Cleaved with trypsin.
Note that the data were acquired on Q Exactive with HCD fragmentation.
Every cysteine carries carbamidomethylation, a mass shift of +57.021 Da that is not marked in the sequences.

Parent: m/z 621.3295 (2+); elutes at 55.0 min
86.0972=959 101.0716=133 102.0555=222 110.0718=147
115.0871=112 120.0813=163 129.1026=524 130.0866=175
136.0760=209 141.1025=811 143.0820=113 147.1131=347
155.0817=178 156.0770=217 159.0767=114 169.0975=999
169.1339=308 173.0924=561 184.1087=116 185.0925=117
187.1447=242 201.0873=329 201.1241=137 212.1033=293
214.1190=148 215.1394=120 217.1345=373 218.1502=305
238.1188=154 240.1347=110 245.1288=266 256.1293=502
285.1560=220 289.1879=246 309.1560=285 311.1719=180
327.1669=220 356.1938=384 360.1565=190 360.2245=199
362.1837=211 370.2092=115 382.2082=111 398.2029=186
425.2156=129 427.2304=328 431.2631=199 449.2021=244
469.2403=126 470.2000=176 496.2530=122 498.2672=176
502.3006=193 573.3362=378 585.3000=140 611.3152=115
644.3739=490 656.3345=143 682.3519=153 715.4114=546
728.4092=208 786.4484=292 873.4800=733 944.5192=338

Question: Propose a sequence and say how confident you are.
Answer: AEPASAAAAAAAAAK [99%]

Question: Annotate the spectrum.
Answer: E immonium (102.0555); y1-H2O (129.1026); y1-NH3 (130.0866); y1 (147.1131); a2 (173.0924); b2 (201.0873); y2-NH3 (201.1241); internal-AAA (214.1190); y2 (218.1502); internal-PAS-H2O (238.1188); internal-PAS (256.1293); internal-AAAA (285.1560); y3 (289.1879); internal-PASA (327.1669); y4 (360.2245); internal-PASAA (398.2029); y5 (431.2631); internal-PASAAA (469.2403); y6 (502.3006); y7 (573.3362); y8 (644.3739); y9 (715.4114); y10 (786.4484); y11 (873.4800); y12 (944.5192)

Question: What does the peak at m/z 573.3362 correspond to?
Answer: The peak at m/z 573.3362 is y7: the last 7 residues (AAAAAAK), charge 1+.

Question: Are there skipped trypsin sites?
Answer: It has none.

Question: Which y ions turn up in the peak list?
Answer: y1, y2, y3, y4, y5, y6, y7, y8, y9, y10, y11 and y12.

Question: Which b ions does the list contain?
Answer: b2.